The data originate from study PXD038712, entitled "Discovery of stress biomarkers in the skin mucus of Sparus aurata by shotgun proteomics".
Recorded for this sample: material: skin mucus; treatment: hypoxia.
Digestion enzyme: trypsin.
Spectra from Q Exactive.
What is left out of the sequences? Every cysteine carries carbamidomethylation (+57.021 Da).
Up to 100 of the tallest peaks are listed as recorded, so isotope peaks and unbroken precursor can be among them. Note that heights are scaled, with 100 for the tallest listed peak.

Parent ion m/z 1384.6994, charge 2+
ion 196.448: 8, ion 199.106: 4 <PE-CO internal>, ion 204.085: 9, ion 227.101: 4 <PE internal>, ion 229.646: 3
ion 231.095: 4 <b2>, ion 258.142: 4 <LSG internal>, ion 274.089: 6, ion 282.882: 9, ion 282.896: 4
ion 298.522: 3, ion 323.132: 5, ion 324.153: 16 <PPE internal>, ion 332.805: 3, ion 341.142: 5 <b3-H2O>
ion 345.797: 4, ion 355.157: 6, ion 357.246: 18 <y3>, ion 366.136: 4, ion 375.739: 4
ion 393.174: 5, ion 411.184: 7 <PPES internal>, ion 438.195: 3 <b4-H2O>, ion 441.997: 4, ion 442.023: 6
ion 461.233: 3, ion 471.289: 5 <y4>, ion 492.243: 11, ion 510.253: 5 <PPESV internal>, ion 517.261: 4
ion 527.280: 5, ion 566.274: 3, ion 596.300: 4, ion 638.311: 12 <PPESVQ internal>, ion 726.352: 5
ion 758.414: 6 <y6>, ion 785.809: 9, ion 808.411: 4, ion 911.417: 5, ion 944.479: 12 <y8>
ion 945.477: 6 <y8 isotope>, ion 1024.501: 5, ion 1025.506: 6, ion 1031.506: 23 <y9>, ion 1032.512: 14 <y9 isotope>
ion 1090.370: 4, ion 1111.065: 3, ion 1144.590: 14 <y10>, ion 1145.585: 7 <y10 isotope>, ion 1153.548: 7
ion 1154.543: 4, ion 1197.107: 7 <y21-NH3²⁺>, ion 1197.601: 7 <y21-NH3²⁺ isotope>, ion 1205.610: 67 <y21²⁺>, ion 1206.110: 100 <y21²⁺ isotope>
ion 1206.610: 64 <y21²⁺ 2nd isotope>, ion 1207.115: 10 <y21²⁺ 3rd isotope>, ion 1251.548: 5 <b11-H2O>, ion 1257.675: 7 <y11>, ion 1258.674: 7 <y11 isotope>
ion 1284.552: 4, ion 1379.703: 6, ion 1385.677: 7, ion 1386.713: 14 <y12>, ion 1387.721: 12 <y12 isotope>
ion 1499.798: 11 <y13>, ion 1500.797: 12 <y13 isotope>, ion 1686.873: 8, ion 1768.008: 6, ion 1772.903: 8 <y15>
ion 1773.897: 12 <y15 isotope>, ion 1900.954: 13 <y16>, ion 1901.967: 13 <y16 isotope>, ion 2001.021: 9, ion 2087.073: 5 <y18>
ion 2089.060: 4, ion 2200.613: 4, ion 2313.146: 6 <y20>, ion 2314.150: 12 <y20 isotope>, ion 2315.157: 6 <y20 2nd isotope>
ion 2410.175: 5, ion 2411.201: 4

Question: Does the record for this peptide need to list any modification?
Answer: The answer is no.

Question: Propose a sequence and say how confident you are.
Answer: ETQPPESVQSWIELLSGETWNPLK
Estimated probability: 99%
Runners-up: none

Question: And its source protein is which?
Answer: Golgi phosphoprotein 3 (LOC115592890, A0A671UP43), residues 137 to 160.

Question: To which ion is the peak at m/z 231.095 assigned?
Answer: At m/z 231.095: b2, corresponding to the first 2 residues (ET), charge 1+.

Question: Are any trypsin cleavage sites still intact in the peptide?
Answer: Zero.

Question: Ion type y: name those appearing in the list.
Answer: y3, y4, y6, y8, y9, y10, y11, y12, y13, y15, y16, y18, y20 and y21.